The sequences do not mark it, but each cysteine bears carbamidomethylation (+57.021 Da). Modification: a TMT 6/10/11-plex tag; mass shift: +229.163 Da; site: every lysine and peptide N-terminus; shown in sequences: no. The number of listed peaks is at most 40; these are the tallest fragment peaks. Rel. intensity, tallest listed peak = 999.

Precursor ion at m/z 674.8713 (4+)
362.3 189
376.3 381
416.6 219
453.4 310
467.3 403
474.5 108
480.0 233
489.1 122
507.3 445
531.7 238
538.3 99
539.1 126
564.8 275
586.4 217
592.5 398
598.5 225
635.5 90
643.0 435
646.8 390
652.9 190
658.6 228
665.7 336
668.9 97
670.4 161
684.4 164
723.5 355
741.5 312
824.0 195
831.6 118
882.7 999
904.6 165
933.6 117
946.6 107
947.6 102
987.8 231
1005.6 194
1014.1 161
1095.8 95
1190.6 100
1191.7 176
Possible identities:
  QLDHPLPTVHPQVTYAYMK [firm, 99%]
Modifications: only the fixed ones | Monoisotopic mass: 2695.4562 Da | Explained intensity: 62% | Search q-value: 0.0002 | Species: Homo sapiens | Observed mass: 2695.456 Da | Order not shown by the fragments: Q1-D3, P5-L6, P7-H10, P11-Q12
Peak assignments: y13++ at 882.7 | y2 at 507.3 | b6++ at 467.3 | y1 at 376.3 | b4 at 723.5 | y9++ at 665.7 | y4 at 741.5 | b13+++ at 564.8 | b12+++ at 531.7 | y15++ at 987.8 | b14+++ at 598.5 | b3 at 586.4 | y6 at 1005.6 | b15+++ or y15-H2O+++ at 652.9 | b4++ at 362.3 | y5 at 904.6 | b10++ at 684.4 | y3 at 670.4 | b16++ at 1014.1 | b6 at 933.6 | b17++ at 1095.8

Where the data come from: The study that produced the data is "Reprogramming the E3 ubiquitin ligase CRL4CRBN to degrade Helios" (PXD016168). The analysed material came from Homo sapiens. Sample details: run type: fraction series; strain: Jurkat; material: cells; health: T-cell acute lymphoblastic leukemia cell line; time: 4 hours; tmt channels: vehicle (DMSO) x3, ALV1 1 µM, ALV2 1 µM; fraction: 16. Cleaved with trypsin. Fragmentation was carried out by CID, with Orbitrap Fusion Lumos as the instrument. MS2 resolution: low (0.5 m/z tolerance).